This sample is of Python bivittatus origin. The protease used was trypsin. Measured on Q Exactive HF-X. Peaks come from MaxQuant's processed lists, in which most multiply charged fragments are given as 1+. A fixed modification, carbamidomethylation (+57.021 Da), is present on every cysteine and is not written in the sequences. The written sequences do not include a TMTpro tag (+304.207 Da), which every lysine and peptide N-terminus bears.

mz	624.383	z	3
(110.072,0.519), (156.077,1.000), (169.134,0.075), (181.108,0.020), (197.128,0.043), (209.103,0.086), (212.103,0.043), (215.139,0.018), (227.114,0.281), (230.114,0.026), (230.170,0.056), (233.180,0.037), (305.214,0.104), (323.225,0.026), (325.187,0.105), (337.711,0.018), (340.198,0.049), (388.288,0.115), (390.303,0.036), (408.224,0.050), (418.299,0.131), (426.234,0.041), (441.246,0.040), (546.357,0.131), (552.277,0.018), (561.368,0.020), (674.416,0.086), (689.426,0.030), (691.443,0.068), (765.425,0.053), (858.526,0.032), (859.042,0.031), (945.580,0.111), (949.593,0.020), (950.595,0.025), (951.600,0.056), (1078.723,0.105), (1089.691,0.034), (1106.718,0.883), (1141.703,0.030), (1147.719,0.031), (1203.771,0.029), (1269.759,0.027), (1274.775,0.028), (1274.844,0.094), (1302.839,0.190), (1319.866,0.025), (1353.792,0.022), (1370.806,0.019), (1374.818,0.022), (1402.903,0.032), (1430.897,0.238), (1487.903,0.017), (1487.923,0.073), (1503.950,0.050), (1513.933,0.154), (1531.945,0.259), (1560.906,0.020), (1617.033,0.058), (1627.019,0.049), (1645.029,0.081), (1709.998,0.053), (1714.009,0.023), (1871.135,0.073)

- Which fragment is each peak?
  156.077,y1 +H
227.114,y2 +A
340.198,y3 +L
441.246,y4 +T
765.425,y7 +PVQ
418.299,b1 +L
546.357,b2 +Q
674.416,b3 +Q
1106.718,b4 +K
1203.771,b5 +P
1302.839,b6 +V
1430.897,b7 +Q
1531.945,b8 +T
1645.029,b9 +L
209.103,y2-H2O
552.277,y5-NH3
1089.691,b4-NH3
1513.933,b8-H2O
1627.019,b9-H2O
390.303,a1
1078.723,a4
1274.844,a6
1402.903,a7
1503.950,a8
1617.033,a9
1871.135,precursor
169.134,int PV-CO
197.128,int PV
212.103,int QT-H2O
215.139,int TL
230.114,int QT
325.187,int PVQ
426.234,int PVQT
561.368,int QK
689.426,int QQK
110.072,imm H
305.214,tag ion

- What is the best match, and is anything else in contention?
  LQQKPVQTLAH (high, 99%)

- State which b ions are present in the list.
  b1, b2, b3, b4, b5, b6, b7, b8 and b9.

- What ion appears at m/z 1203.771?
  The ion observed at m/z 1203.771 is b5. It represents the first 5 residues (LQQKP), charge 1+.

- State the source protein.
  Vitamin D-binding protein (GC, A0A9F5IZV5), residues 206 to 216.